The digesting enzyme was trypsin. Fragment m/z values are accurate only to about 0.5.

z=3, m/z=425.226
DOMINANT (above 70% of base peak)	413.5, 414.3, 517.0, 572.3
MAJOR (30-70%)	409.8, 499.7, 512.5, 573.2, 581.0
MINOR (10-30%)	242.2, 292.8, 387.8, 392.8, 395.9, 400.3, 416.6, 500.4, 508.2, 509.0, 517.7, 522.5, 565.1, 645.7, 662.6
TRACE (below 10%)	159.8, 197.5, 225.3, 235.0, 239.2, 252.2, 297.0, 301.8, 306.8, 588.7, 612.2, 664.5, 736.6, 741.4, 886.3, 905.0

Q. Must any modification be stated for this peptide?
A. Negative.

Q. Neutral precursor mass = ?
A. 1272.656 Da, i.e. (m/z − 1.00728) × 3.

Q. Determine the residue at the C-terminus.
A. K, that is, lysine.

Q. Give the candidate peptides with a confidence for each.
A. LQKEIEEQEK (confidence 95%)

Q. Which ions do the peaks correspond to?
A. 662.6 is y5; 517.0 is y8++; 581.0 is y9++; 242.2 is b2; 306.8 is b5++; 508.2 is y8-H2O++; 225.3 is b2-NH3; 499.7 is b4 or b8++

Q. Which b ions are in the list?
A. b2 and b5.